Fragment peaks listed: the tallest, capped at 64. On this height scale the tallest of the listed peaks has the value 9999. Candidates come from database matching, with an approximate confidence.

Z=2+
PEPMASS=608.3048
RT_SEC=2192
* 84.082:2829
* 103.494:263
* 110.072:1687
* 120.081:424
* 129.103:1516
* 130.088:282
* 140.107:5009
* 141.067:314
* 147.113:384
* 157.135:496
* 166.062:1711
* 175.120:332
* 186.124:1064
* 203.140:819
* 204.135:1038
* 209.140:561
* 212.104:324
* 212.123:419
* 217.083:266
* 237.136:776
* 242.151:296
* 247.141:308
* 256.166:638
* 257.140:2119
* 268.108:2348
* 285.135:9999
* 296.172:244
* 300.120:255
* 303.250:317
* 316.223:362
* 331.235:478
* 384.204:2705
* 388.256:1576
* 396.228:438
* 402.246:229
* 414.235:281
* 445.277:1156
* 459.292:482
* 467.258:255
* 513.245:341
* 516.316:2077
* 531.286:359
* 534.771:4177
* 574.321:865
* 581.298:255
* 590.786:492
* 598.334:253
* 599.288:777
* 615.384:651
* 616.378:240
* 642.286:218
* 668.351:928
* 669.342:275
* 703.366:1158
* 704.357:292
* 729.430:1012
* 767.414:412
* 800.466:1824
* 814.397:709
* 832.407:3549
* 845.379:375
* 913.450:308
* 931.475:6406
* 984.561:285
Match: FHVEEEGK[+56.0262]GK (good, 90%)
Modified residues: propionylation on K8
Elemental formula: C54H82N14O18
Theoretical neutral mass: 1214.5932 Da
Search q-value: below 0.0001
Organism: Homo sapiens
Residues the ladder does not order: none
Assignments:
  84.08 imm(K-NH3)
  110.07 imm(H)
  120.08 imm(F)
  129.10 y1-H2O
  130.09 y1-NH3
  147.11 y1
  186.12 y2-H2O
  204.14 y2
  209.14 int(HV-CO)
  237.14 int(HV)
  242.15 int(GK[+56.0262])
  257.14 a2
  285.14 b2
  384.20 b3
  388.26 y3
  445.28 y4
  513.25 b4
  534.77 y9^2
  574.32 y5
  642.29 b5
  703.37 y6
  814.40 y7-H2O
  832.41 y7
  931.48 y8

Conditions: Source organism: Homo sapiens. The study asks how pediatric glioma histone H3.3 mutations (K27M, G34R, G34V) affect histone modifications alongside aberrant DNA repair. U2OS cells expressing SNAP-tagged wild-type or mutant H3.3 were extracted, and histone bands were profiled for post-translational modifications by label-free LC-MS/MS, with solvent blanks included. The sample: strain: U2OS; material: cells (histone gel bands from total extract). Protease for the digest: trypsin. The peptide ions were fragmented by HCD; the mass spectrometer was Q Exactive HF.